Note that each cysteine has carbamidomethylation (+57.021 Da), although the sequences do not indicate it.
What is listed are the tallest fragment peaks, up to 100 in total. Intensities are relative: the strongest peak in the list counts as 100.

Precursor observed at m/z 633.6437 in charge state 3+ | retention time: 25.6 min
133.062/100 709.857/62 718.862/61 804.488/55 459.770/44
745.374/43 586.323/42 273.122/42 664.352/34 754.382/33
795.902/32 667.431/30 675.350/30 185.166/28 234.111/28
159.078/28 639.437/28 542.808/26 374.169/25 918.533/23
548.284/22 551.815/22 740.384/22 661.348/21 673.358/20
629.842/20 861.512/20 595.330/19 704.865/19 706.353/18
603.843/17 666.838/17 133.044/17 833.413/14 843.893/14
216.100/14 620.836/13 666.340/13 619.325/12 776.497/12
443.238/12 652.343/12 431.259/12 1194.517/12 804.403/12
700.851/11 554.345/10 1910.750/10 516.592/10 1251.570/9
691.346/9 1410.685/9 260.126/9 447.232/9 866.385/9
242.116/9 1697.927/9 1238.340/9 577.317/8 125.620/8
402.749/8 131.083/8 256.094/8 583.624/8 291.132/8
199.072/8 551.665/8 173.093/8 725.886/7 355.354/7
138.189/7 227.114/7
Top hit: RVLGQLHGGPSSCSATGTN [0.99]
Elemental formula: C76H127N27O28S; Calculated monoisotopic mass: 1897.9065 Da; Mass error: +1.5 ppm; Explained intensity: 67%; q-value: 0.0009; Neutral mass: 1897.909 Da; Order not shown by the fragments: R1-Q5, P10-S11
Fragment annotation: 131.083 -> int SA-CO; 133.044 -> imm. C(cam); 133.062 -> y1; 159.078 -> int SA; 173.093 -> int AT; 216.100 -> y2-H2O; 234.111 -> y2; 242.116 -> int GPS; 260.126 -> int SAT; 273.122 -> y3-H2O; 291.132 -> y3; 374.169 -> y4-H2O; 402.749 -> b7++; 431.259 -> b8++; 459.770 -> b9++; 542.808 -> b11-H2O++; 551.815 -> b11++; 554.345 -> b5; 586.323 -> b12-H2O++; 595.330 -> b12++; 639.437 -> a6; 666.340 -> b13-H2O++; 666.838 -> b13-NH3++; 667.431 -> b6; 675.350 -> b13++; 709.857 -> b14-H2O++; 718.862 -> b14++; 745.374 -> b15-H2O++; 754.382 -> b15++; 776.497 -> a7; 795.902 -> b16-H2O++; 804.488 -> b7; 833.413 -> b17++; 861.512 -> b8; 918.533 -> b9

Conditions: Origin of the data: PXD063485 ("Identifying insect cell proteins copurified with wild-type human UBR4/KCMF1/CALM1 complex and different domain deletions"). The analysed material came from Trichoplusia ni. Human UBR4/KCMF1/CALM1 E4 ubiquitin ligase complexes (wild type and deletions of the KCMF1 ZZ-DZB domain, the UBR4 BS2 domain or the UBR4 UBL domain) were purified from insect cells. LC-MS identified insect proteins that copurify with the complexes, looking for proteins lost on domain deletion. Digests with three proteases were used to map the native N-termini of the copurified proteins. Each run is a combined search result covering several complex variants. Sample conditions: strain: High Five cells; material: purified recombinant human UBR4/KCMF1/CALM1 complex with copurified insect proteins; extract: HisTrap affinity and size-exclusion purification. Peptides were produced with trypsin as the protease. Fragmentation: HCD; instrument: Orbitrap Exploris 480.